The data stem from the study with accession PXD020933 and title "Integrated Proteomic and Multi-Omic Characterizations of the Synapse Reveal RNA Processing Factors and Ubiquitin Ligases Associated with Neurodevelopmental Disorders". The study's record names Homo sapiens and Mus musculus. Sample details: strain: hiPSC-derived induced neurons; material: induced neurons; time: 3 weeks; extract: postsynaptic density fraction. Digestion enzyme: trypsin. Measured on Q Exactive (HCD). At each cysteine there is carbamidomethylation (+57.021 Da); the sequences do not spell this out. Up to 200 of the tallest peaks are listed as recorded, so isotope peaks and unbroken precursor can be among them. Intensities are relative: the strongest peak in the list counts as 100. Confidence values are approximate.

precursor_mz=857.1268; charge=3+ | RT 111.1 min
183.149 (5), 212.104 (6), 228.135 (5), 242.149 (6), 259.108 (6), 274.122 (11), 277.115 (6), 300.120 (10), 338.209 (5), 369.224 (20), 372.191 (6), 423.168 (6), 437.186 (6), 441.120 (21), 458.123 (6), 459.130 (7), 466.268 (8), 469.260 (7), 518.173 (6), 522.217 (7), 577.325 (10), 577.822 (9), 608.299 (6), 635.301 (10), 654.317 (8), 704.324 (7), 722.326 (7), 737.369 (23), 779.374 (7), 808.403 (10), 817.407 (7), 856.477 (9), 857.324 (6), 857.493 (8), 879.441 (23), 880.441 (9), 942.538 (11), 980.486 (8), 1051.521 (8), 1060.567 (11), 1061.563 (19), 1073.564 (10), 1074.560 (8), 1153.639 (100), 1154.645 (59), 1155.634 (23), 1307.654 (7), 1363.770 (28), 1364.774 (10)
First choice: (+42.01)-FSTSGLSISGLNPLPNPSYLLPPR
Reliability: doubtful, 35%
Observed mass: 2568.359 Da
Peak annotations: 212.10: int(NP) | 228.14: int(LN) | 259.11: b2-H2O | 277.12: b2 | 369.22: y3 | 522.22: b5 | 577.33: y10++ | 577.82: y10++ isotope | 635.30: b6 | 704.32: b7-H2O | 722.33: b7 | 817.41: b8-H2O | 942.54: y8 | 1153.64: y10 | 1154.65: y10 isotope | 1363.77: y12 | 1364.77: y12 isotope